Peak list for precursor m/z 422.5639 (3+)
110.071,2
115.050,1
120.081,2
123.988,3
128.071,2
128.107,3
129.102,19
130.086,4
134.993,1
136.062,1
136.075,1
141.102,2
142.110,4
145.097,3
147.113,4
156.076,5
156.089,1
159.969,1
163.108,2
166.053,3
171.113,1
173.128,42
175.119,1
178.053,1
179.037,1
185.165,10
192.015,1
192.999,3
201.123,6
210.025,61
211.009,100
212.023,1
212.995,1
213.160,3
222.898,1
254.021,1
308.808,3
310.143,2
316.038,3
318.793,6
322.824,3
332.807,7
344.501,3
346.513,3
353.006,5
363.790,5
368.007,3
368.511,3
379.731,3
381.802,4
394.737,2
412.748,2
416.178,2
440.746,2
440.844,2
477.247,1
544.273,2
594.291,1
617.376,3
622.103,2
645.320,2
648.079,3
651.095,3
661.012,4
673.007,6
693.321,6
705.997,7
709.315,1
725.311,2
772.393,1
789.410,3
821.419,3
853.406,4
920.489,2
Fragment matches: 173.128 is a2; 129.102 is y1-H2O; 201.123 is b2; 147.113 is y1; 130.086 is y1-NH3; 853.406 is y7; 310.143 is y2; 725.311 is y6
Best candidate: SILVKDTQAM(diox)K
P(correct): 50%
Observed mass: 1264.670 Da

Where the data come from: The material is from Homo sapiens. The sample: strain: HEK293T; material: cell lysate pulldown; extract: neutravidin affinity pulldown. Protease for the digest: trypsin. Measurements were performed with Orbitrap Exploris 480 as the instrument. Charge deconvolution was applied to those fragments whose charge was readable.